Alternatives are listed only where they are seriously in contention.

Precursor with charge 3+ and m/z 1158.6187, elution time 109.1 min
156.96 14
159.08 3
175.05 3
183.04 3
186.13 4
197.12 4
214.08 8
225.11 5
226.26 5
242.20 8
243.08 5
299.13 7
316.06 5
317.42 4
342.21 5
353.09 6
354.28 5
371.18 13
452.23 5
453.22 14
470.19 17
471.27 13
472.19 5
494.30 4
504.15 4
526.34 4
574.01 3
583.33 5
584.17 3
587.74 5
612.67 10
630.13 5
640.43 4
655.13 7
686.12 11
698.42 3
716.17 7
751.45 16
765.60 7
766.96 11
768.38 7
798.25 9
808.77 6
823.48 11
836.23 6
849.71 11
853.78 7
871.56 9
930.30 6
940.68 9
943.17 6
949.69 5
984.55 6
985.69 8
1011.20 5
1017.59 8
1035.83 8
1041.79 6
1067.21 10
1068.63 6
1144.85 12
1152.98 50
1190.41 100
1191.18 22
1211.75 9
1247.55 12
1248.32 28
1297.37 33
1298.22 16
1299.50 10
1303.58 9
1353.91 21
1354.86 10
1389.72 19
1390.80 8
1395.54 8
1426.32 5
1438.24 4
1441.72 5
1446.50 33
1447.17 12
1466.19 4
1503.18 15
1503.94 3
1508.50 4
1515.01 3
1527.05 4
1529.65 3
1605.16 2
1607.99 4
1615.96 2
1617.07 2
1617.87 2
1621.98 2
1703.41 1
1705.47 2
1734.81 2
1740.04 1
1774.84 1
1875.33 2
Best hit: QLEVINAIVDPSLNLDLLMGNRAPSGSGQPGLGK (confidence 90%)
Modifications: none | Mass error: -0.2 ppm | Share of listed intensity explained: 46% | Bonds covered: 14 of 33 | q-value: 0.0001 | Organism: Mus musculus | Residues the ladder does not order: Q1-L2, P11-L13, N14-D16, L17-N21, R22-G28, Q29-G31, L32-K34
Identified fragments:
1190.41  y24++
1152.98  prec-H2O+++
1446.50  y29++
1297.37  y26++
1353.91  y27++
1389.72  y28++
470.19  b4
751.45  b7-NH3
1503.18  y30++
453.22  b4-NH3 or y5-H2O
371.18  b3
1247.55  y25++
1211.75  y13
214.08  a2
242.20  b2
768.38  b7
299.13  y3-H2O
1041.79  y21++
353.09  b3-H2O
452.23  b4-H2O
583.33  b5
225.11  b2-NH3
1438.24  b28++
159.08  y3++
1734.81  b16
1740.04  y18

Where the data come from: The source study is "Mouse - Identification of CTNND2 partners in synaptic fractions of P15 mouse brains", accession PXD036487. Taxon: Mus musculus. Sample details: strain: Swiss; material: brain synaptic membrane fraction; time: postnatal day 15. enzyme=trypsin. Acquired on Orbitrap Fusion with HCD. Fragment masses are of low resolution, good to about 0.5 m/z.